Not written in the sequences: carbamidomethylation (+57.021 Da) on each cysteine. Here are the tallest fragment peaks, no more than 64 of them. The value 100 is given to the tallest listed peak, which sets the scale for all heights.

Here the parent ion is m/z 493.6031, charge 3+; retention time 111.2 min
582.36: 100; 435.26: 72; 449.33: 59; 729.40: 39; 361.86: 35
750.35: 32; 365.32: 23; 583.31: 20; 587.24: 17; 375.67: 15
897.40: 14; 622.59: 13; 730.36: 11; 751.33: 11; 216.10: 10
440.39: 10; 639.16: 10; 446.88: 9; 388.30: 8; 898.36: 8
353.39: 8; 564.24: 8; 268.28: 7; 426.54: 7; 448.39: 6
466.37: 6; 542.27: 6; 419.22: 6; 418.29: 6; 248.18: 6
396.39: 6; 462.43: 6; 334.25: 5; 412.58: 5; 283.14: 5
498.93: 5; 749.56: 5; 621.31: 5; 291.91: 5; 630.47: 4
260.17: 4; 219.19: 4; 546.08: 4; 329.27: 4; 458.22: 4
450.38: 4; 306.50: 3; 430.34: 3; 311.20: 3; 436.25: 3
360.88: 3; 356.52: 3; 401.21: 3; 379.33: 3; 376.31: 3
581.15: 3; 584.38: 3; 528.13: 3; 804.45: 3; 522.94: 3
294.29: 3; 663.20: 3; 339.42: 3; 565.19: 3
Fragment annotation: 268.28 y2+, 396.39 y3+, 582.36 y5+, 729.40 y6+, 365.32 y6++, 446.88 y7++, 401.21 b3+, 587.24 b4+, 750.35 b5+, 375.67 b5++, 897.40 b6+, 449.33 b6++, 542.27 b8++, 440.39 b6-H2O++, 583.31 y5+ isotope, 730.36 y6+ isotope, 751.33 b5+ isotope, 898.36 b6+ isotope
Call: SR[Label:13C(6)15N(4)]FWYFVSQLK[Label:13C(6)15N(2)]
ID confidence: 99%
Mods: a heavy SILAC label on R2 and a heavy SILAC label on K11
Backbone bonds with an ion: 6 of 10
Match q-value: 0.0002
From protein: Large ribosomal subunit protein eL20 (RPL18A, Q02543)
Position in protein: 42-52
Residues whose order the peaks leave open: S1-F3, V7-S8, L10-K11

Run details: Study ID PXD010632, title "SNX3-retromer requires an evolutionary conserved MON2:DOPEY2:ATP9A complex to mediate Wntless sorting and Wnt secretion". Source organism: Homo sapiens. Conditions of this sample: strain: RPE-1; material: cell lysate; extract: GFP nanotrap immunoprecipitation; silac channels: GFP (light), GFP-SNX3 (medium), GFP-SNX12 (heavy). The enzyme used for digestion was trypsin. Instrument: LTQ Orbitrap Velos (fragmentation by CID). Fragment tolerance: 0.5 m/z.